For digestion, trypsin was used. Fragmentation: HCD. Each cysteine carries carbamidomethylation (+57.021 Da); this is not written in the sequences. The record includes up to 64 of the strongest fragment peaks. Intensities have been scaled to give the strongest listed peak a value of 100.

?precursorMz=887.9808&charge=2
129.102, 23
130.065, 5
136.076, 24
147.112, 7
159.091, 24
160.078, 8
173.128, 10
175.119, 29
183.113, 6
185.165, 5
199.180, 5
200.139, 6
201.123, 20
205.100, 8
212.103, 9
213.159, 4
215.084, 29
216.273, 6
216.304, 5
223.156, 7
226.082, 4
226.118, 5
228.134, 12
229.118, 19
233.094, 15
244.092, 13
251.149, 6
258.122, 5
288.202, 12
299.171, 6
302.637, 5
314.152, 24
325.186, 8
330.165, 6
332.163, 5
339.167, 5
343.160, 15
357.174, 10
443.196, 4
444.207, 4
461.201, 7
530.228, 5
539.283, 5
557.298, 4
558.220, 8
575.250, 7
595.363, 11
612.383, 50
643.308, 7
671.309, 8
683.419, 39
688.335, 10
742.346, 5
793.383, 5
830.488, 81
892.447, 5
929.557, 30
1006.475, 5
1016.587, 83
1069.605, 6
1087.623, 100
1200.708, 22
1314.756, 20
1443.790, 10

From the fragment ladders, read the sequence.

The precursor has m/z 887.9808 and charge 2+, which gives a neutral mass of 1773.947 Da.

y ladder from the C-terminus, baseline water + proton = 19.018:
y1 175.119: +156.101 = R
y2 288.202: +113.083 = L/I
y ion 612.383: +324.181 = a gap that this step does not resolve
y ion 683.419: +71.036 = A
y ion 830.488: +147.069 = F
y ion 929.557: +99.069 = V
y ion 1016.587: +87.030 = S
y ion 1087.623: +71.036 = A
y ion 1200.708: +113.085 = L/I
y ion 1314.756: +114.048 = N
y ion 1443.790: +129.034 = E
Beyond the last y ion, up to the whole peptide (MH+): 331.16 = a gap that this step does not resolve

b series | from N-terminus | start H+ (1.007):
b2 233.094: +232.087 = a gap that fits M + T (order open)
b3 332.163: +99.069 = V
b4 461.201: +129.038 = E
b5 575.250: +114.049 = N
b6 688.335: +113.085 = L/I

Partial sequence: <gap 232.087>VENLASVFA<gap 324.181>LR. Any L could be I.

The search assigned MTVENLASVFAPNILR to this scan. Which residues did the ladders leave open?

Gap 232.087 -> MT (232.088)
Gap 324.181 -> PNI (324.180)
The peptide's calculated mass is 1773.945 Da.

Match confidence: high
Peak labels:
m/z 175.119: y_1
m/z 288.202: y_2
m/z 612.383: y_5
m/z 683.419: y_6
m/z 830.488: y_7
m/z 929.557: y_8
m/z 1016.587: y_9
m/z 1087.623: y_10
m/z 1200.708: y_11
m/z 1314.756: y_12
m/z 1443.790: y_13
m/z 233.094: b_2
m/z 332.163: b_3
m/z 461.201: b_4
m/z 575.250: b_5
m/z 688.335: b_6
m/z 1069.605: y_10-H2O
m/z 215.084: b_2-H2O
m/z 314.152: b_3-H2O
m/z 443.196: b_4-H2O
m/z 558.220: b_5-NH3
m/z 671.309: b_6-NH3
m/z 742.346: b_7-NH3
m/z 205.100: a_2
m/z 173.128: int. TV-CO
m/z 183.113: int. TV-H2O
m/z 200.139: int. NL-CO
m/z 201.123: int. TV
m/z 212.103: int. PN
m/z 226.082: int. EN-H2O
m/z 228.134: int. NL
m/z 229.118: int. VE
m/z 244.092: int. EN
m/z 299.171: int. NLA
m/z 325.186: int. PNI
m/z 330.165: int. TVE
m/z 339.167: int. ENL-H2O
m/z 343.160: int. VEN
m/z 357.174: int. ENL
m/z 444.207: int. TVEN